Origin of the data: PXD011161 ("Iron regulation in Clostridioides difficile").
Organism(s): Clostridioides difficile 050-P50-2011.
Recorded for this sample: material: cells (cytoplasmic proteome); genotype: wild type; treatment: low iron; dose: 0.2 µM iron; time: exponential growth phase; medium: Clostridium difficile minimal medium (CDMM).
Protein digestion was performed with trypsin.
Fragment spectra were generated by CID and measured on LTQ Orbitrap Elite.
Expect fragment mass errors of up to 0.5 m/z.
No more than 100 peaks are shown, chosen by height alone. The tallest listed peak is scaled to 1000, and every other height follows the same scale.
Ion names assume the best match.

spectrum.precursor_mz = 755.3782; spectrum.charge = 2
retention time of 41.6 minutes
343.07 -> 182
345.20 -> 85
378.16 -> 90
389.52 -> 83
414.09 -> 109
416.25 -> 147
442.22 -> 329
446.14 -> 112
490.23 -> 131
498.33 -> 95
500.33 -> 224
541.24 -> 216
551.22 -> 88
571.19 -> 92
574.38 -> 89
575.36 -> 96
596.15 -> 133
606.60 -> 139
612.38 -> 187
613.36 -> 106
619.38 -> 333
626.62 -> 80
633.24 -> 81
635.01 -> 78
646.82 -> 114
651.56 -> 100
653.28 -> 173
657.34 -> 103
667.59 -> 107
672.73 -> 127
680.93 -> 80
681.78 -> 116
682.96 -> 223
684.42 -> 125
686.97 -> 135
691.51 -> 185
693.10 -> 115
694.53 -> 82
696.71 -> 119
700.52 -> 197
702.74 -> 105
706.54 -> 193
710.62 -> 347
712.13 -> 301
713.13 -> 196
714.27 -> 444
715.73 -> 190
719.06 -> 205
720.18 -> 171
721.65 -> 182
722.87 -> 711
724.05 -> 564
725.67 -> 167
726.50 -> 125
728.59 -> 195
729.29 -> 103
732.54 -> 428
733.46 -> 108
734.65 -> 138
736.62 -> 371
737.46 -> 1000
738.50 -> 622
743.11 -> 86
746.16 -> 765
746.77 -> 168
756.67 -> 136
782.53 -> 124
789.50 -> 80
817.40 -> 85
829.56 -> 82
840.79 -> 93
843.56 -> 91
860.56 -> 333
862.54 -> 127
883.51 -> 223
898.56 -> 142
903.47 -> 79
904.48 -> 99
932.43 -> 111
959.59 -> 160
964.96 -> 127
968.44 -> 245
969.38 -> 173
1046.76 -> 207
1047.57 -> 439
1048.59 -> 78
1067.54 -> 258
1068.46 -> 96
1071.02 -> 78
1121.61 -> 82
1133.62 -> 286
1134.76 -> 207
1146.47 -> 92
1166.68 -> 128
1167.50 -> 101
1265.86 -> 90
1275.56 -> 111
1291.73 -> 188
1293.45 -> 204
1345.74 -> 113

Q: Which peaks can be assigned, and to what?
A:
mz,ion
490.23,y4
619.38,y5 +E
732.54,y6 +I
860.56,y7 +Q
959.59,y8 +V
1046.76,y9 +S
1133.62,y10 +S
1291.73,y12 +GT
551.22,b6
1121.61,b11
843.56,y7-NH3
1345.74,b13-H2O or y13-NH3
746.16,parent-H2O(2+)
733.46,y6+i
1134.76,y10+i

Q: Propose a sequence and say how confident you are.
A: M(ox)AGTSSVQIETLEK
Reliability: 0.99